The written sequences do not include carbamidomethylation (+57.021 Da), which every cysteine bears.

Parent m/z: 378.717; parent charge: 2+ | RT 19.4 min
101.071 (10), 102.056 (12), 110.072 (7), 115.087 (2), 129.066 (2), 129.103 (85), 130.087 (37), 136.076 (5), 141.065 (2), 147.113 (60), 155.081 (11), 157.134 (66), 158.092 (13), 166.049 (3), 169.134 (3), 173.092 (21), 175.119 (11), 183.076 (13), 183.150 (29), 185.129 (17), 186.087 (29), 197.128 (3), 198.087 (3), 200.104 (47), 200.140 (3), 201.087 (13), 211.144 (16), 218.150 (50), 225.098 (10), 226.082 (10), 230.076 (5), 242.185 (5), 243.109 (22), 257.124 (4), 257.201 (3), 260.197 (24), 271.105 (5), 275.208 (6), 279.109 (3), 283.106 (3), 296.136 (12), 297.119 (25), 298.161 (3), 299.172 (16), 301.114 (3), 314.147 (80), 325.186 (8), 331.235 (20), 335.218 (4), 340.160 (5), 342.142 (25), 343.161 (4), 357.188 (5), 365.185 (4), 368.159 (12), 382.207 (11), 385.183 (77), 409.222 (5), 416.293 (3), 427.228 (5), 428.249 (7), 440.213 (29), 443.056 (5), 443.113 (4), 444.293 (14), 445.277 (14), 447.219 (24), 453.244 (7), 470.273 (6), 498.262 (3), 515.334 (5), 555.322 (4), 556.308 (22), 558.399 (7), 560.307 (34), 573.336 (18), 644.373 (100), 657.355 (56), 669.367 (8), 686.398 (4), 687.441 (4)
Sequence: VPLNDAK
Estimated probability: 90%
Modified residues: none
Elemental formula: C33H57N9O11
Theoretical neutral mass: 755.4178 Da
Matched intensity: 26%
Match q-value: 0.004
Source protein: Probable sugar-binding periplasmic protein (HMPREF9195_00152, A0AA87NSF0)
Location: 221-227
Precursor neutral mass: 755.419 Da
Stretches of unproven order: N4-D5
Annotated peaks: 129.103 -> y1-H2O; 130.087 -> y1-NH3; 147.113 -> y1; 169.134 -> a2; 197.128 -> b2; 200.140 -> y2-H2O; 218.150 -> y2; 447.219 -> y4; 560.307 -> y5; 657.355 -> y6
Further peaks fit a co-eluting peptide: AGNAGIVR [z=2] - 129.066 -> b2; 175.119 -> y1; 243.109 -> b3; 314.147 -> b4; 444.293 -> y4; 686.398 -> y7

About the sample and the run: Recorded for this sample: material: cell pellet. Protein digestion was performed with trypsin. The measurements were made on Q Exactive.